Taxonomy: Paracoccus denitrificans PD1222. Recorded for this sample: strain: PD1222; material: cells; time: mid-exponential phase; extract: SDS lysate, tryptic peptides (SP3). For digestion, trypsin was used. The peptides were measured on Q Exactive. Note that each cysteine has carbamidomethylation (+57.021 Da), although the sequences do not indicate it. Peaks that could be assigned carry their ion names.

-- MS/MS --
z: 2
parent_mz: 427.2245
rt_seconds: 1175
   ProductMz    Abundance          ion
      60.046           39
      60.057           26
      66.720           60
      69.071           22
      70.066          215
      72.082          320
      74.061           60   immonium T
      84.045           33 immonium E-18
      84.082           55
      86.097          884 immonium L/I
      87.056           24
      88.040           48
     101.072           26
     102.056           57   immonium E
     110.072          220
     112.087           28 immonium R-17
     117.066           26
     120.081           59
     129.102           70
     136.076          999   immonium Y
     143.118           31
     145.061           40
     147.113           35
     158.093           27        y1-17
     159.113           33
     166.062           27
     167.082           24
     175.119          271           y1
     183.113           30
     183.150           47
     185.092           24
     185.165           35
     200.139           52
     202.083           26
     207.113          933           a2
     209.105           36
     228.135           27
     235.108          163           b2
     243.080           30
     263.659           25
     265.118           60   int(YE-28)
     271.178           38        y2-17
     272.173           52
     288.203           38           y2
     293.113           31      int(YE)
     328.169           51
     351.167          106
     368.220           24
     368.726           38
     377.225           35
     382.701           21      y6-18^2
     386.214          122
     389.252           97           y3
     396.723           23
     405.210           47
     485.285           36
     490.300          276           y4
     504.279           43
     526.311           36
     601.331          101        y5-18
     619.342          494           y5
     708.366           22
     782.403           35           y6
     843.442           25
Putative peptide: AYETTLR
Posterior probability: 0.99
Monoisotopic mass: 852.4341 Da; Mass error: +0.4 ppm; Explained intensity: 66%; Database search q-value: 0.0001; Species: Paracoccus denitrificans; Precursor neutral mass: 852.434 Da